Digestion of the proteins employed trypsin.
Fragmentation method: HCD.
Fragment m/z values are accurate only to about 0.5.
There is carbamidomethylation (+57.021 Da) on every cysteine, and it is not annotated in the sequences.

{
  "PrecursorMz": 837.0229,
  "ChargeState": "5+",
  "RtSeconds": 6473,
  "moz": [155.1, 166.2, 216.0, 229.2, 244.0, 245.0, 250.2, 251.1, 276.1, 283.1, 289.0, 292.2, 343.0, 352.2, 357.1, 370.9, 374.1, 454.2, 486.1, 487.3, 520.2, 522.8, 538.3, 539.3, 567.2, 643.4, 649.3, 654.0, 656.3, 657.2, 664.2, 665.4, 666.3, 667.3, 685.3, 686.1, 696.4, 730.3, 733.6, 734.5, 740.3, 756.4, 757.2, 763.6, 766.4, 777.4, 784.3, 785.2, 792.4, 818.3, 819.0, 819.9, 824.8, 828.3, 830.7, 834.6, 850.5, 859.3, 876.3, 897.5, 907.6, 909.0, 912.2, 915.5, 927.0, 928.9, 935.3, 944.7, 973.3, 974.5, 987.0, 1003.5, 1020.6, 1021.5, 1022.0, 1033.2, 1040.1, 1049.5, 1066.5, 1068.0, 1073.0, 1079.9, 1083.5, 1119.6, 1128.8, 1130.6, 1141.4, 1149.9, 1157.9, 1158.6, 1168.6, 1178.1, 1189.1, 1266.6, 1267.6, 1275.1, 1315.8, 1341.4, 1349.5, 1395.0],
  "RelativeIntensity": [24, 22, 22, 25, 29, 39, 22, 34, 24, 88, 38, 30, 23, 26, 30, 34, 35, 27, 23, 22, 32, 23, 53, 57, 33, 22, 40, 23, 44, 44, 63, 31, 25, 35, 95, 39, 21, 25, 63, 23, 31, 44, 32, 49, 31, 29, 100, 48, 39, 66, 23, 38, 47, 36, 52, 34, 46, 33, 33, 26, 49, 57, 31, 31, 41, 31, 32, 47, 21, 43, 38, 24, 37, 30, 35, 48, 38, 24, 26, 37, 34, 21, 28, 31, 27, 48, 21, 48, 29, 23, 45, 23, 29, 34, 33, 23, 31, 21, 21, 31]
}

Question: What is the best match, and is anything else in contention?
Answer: LHTDAFVPGQPFELQFLVLENEYQVFVNNKPICQF
Confidence: almost certain, 99%

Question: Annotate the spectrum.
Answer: 166.2 y(1); 251.1 b(2); 276.1 y(2)-H2O; 343.0 b(6)^2+; 352.2 b(3); 454.2 y(3); 538.3 b(5); 567.2 y(4); 664.2 y(5); 665.4 y(5) isotope; 685.3 b(6); 777.4 b(14)^2+; 784.3 b(7); 785.2 b(7) isotope; 792.4 y(6); 1003.5 y(8)-NH3; 1020.6 b(18)^2+ or y(8); 1049.5 b(10)-NH3; 1066.5 b(10); 1119.6 y(9); 1141.4 b(20)^2+; 1266.6 y(10); 1267.6 y(10) isotope

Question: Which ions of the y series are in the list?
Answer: y1, y3, y4, y5, y6, y9 and y10.